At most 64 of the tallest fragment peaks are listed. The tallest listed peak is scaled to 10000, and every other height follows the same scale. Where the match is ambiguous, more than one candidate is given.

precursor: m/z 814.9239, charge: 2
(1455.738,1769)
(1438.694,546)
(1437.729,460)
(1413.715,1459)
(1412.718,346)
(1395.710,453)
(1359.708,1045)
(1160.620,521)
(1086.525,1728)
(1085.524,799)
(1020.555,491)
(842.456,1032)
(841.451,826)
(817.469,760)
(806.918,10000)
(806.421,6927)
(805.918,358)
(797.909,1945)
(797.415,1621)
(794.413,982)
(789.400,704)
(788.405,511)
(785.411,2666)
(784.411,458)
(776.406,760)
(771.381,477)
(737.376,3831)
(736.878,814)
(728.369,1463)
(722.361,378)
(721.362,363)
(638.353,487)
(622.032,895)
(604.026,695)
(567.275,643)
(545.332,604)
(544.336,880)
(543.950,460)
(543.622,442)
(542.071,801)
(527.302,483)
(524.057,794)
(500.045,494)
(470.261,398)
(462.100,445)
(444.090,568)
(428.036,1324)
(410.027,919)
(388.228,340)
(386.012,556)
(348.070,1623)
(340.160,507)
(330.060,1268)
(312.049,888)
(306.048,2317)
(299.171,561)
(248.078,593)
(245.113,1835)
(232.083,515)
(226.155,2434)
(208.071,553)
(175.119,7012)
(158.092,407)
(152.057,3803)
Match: LGQLTGRDEDNVRR
ID confidence: 90%
Modified residues: none
Formula: C65H113N25O24
Monoisotopic mass: 1627.8390 Da
Precursor mass error: -3.5 ppm
Share of listed intensity explained: 36%
Organism: Ruegeria pomeroyi
Measured neutral mass: 1627.833 Da
Order not shown by the fragments: L1-Q3, L4-D8, E9-D10, N11-R13
Fragment assignments:
- y(1)-NH3, 158.09
- y(1), 175.12
- b(3), 299.17
- y(4)-NH3, 527.30
- y(4), 544.34
- y(12)-NH3^2+, 721.36
- y(6)-NH3, 771.38
- y(6), 788.41
- parent-H2O^2+, 805.92
- parent-NH3^2+, 806.42
- parent-NH3^2+ 13C, 806.92
- b(8), 841.45
- b(10), 1085.52

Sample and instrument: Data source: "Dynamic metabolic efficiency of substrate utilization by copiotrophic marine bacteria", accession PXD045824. The study's record names Alteromonas macleodii and Ruegeria pomeroyi DSS-3. The sample: strain: DSS-3; material: cells; medium: glucose + acetate. Proteolysis: trypsin. The instrument in this experiment was Orbitrap Fusion.